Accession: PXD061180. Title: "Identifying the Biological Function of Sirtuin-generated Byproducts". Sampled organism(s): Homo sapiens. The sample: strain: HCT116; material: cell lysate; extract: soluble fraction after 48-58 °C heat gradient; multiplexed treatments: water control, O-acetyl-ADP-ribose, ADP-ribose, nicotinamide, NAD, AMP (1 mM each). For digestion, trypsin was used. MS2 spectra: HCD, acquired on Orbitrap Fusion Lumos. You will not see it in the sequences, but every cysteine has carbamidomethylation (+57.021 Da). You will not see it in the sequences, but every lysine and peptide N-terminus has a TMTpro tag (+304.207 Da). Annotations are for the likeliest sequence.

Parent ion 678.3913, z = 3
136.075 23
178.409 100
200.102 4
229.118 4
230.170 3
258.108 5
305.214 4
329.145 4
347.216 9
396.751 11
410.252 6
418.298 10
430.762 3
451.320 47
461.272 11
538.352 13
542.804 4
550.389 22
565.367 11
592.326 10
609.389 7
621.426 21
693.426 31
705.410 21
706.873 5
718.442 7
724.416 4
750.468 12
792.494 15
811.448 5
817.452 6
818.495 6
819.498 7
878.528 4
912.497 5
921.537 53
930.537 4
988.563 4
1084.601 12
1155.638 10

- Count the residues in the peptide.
  The peptide is 12 residues long.

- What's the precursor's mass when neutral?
  2032.152 Da [(m/z − 1.00728) × 3].

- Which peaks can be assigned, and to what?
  {"y1 +K": 451.320, "y2 +V": 550.389, "y3 +A": 621.426, "y4 +E": 750.468, "y5 +Q": 878.528, "b1 +L": 418.298, "b2 +F": 565.367, "b3 +Q": 693.426, "b4 +V": 792.494, "b5 +E": 921.537, "b6 +Y": 1084.601, "b7 +A": 1155.638, "y5-H2O(2+)": 430.762, "int AQ": 200.102, "int VE": 229.118, "int QE": 258.108, "int AQE": 329.145, "imm. Y": 136.075, "cleaved tag": 305.214}

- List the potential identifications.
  {"LFQVEYAQEAVK": "99%"}

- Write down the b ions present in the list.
  b1, b2, b3, b4, b5, b6 and b7.

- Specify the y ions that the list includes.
  y1, y2, y3, y4 and y5.

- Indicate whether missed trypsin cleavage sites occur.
  There are none.

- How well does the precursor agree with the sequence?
  Calculated m/z: 678.3903; error: +1.5 ppm.